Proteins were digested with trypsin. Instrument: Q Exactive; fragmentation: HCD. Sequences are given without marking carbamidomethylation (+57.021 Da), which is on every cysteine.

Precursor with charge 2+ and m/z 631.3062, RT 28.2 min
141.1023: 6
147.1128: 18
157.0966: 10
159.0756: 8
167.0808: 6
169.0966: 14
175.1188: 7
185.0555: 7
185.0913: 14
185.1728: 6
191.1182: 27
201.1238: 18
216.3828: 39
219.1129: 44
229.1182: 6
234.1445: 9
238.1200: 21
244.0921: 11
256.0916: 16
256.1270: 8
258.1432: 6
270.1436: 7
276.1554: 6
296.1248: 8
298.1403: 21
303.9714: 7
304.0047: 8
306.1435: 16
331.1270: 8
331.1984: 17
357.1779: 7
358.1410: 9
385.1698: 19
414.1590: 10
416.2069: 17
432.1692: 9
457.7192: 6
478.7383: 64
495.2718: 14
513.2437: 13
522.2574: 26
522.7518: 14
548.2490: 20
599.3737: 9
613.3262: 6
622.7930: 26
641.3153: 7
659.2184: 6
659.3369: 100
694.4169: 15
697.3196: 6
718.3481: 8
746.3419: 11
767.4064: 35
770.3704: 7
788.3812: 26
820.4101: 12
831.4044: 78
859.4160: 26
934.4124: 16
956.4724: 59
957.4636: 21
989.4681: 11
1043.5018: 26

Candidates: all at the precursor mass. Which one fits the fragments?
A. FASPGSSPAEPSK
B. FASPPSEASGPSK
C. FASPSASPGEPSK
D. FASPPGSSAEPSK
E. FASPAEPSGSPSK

Answer: E (FASPAEPSGSPSK).

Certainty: 99%
Assigned peaks: internal PA-CO at 141.1023; y1 at 147.1128; internal SP-CO at 157.0966; internal AS at 159.0756; internal SP-H2O at 167.0808; internal PA at 169.0966; internal SP at 185.0913; a2 at 191.1182; b2 at 219.1129; y2 at 234.1445; internal ASP-H2O at 238.1200; internal ASP at 256.1270; internal PAE at 298.1403; b3 at 306.1435; y3 at 331.1984; internal SPAE at 385.1698; y10(2+) at 478.7383; y11-H2O(2+) at 513.2437; y11(2+) at 522.2574; parent-NH3(2+) at 622.7930; y7 at 659.3369; y8-H2O at 770.3704; y8 at 788.3812; y9 at 859.4160; y10 at 956.4724; y11 at 1043.5018